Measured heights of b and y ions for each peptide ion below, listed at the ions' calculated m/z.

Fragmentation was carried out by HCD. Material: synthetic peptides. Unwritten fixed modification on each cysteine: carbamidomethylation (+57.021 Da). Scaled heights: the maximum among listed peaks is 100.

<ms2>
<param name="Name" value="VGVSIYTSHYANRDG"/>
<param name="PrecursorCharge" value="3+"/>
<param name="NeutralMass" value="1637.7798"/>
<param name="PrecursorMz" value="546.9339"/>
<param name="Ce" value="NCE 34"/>
<mz>157.097 256.166 343.198 347.167 416.688 460.204 461.210 510.728 532.247 592.260 648.802 692.318 695.311 741.852 770.363 832.370 919.402 1020.449 1183.513 1296.597 1383.629</mz>
<rel_int>48 11 3 6 38 26 20 34 46 100 33 96 74 16 50 46 60 66 60 6 7</rel_int>
<ion>"b_2" "b_3" "b_4" "y_3" "y_7 2+" "y_8 2+" "y_4" "y_9 2+" "y_5" "y_10 2+" "y_11 2+" "y_12 2+" "y_6" "y_13 2+" "y_14 2+" "y_7" "y_8" "y_9" "y_10" "y_11" "y_12"</ion>
</ms2>

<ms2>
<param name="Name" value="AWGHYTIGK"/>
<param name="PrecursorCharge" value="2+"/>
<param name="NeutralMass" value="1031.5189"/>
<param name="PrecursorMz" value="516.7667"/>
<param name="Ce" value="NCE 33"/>
<mz>147.113 204.134 258.124 317.218 358.661 359.698 388.208 418.266 452.204 481.248 581.329 615.267 716.315 718.388 775.410 829.399 961.489</mz>
<rel_int>50 58 25 14 1 27 34 27 13 34 41 11 17 18 100 5 4</rel_int>
<ion>"y_1" "y_2" "b_2" "y_3" "b_6 2+" "y_6 2+" "y_7 2+" "y_4" "b_4" "y_8 2+" "y_5" "b_5" "b_6" "y_6" "y_7" "b_7" "y_8"</ion>
</ms2>

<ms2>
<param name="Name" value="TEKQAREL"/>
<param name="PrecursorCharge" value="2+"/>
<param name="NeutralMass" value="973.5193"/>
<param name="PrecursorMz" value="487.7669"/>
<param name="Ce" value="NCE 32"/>
<mz>132.102 231.098 261.145 357.698 359.193 372.722 417.246 422.220 437.243 487.251 488.283 616.341 714.389 744.436 873.479</mz>
<rel_int>4 21 2 4 3 55 9 6 11 11 95 100 2 91 8</rel_int>
<ion>"y_1" "b_2" "y_2" "b_6 2+" "b_3" "y_6 2+" "y_3" "b_7 2+" "y_7 2+" "b_4" "y_4" "y_5" "b_6" "y_6" "y_7"</ion>
</ms2>

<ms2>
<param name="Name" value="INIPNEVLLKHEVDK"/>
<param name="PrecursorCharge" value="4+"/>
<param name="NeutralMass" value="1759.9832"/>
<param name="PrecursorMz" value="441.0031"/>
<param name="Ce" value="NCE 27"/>
<mz>147.113 228.134 262.140 314.158 327.862 341.218 360.885 361.208 378.206 434.748 438.271 474.265 490.251 491.290 511.959 538.966 540.824 552.314 605.346 627.310 662.367 681.357 710.893 755.405 868.489 981.573 1080.641</mz>
<rel_int>11 67 10 8 5 14 4 6 9 20 3 86 7 69 11 2 25 7 17 25 21 17 100 14 9 5 1</rel_int>
<ion>"y_1" "b_2" "y_2" "y_5 2+" "y_8 3+" "b_3" "y_9 3+" "y_3" "y_6 2+" "y_7 2+" "b_4" "y_12 3+" "y_4" "y_8 2+" "y_13 3+" "b_14 3+" "y_9 2+" "b_5" "y_10 2+" "y_5" "y_11 2+" "b_6" "y_12 2+" "y_6" "y_7" "y_8" "y_9"</ion>
</ms2>

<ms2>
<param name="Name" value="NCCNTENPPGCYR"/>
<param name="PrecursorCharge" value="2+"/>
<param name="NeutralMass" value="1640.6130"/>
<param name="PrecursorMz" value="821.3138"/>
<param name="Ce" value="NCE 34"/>
<mz>175.119 275.081 435.112 498.213 555.234 652.287 749.340 863.383 992.425 1093.473 1207.516 1367.547</mz>
<rel_int>25 21 13 3 11 27 100 27 11 11 5 10</rel_int>
<ion>"y_1" "b_2" "b_3" "y_3" "y_4" "y_5" "y_6" "y_7" "y_8" "y_9" "y_10" "y_11"</ion>
</ms2>

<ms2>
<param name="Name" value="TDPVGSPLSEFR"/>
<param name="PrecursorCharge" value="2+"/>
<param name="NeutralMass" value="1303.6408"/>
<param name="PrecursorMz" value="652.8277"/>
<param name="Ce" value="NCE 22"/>
<mz>217.082 314.135 413.203 470.225 544.790 557.257 602.304 748.399 835.431 892.452 991.521 1088.573</mz>
<rel_int>3 2 4 2 100 7 3 12 4 16 3 5</rel_int>
<ion>"b_2" "b_3" "b_4" "b_5" "y_10 2+" "b_6" "y_11 2+" "y_6" "y_7" "y_8" "y_9" "y_10"</ion>
</ms2>

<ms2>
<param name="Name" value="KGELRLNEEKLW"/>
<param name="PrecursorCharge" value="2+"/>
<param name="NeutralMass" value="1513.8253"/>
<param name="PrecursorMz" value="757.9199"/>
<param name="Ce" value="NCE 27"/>
<mz>205.097 315.166 318.181 446.276 535.285 575.319 584.352 599.333 655.875 665.362 693.872 811.478 940.521 1069.564 1197.659</mz>
<rel_int>6 2 11 4 6 2 2 60 100 2 3 2 4 10 7</rel_int>
<ion>"y_1" "b_3" "y_2" "y_3" "b_9 2+" "y_4" "b_5" "b_10 2+" "b_11 2+" "y_10 2+" "y_11 2+" "b_7" "b_8" "b_9" "b_10"</ion>
</ms2>

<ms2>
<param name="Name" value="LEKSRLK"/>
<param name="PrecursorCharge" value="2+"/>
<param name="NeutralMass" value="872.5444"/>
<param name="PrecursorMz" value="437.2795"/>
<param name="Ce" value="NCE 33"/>
<mz>147.113 243.134 260.197 316.216 380.737 416.298 503.330 631.425 727.446 760.468</mz>
<rel_int>9 14 2 17 16 5 64 100 2 53</rel_int>
<ion>"y_1" "b_2" "y_2" "y_5 2+" "y_6 2+" "y_3" "y_4" "y_5" "b_6" "y_6"</ion>
</ms2>

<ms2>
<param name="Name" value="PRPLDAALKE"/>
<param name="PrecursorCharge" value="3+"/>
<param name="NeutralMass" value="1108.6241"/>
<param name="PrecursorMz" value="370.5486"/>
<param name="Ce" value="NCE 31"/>
<mz>148.060 230.642 232.653 254.161 276.155 290.166 325.685 351.214 361.203 389.239 460.277 464.298 506.793 531.314 579.325 646.341 650.362 721.399 759.425 834.483</mz>
<rel_int>37 3 11 92 100 67 17 11 5 44 32 24 5 33 99 14 39 37 3 6</rel_int>
<ion>"y_1" "y_4 2+" "b_4 2+" "b_2" "y_2" "b_5 2+" "b_6 2+" "b_3" "b_7 2+" "y_3" "y_4" "b_4" "y_9 2+" "y_5" "b_5" "y_6" "b_6" "b_7" "y_7" "b_8"</ion>
</ms2>

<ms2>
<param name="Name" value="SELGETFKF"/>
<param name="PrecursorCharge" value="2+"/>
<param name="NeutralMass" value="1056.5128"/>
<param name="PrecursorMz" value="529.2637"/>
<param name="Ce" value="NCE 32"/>
<mz>166.086 217.082 294.181 330.166 387.187 421.226 441.250 542.297 671.340 728.361 841.445</mz>
<rel_int>12 100 33 5 2 3 10 11 5 37 35</rel_int>
<ion>"y_1" "b_2" "y_2" "b_3" "b_4" "y_7 2+" "y_3" "y_4" "y_5" "y_6" "y_7"</ion>
</ms2>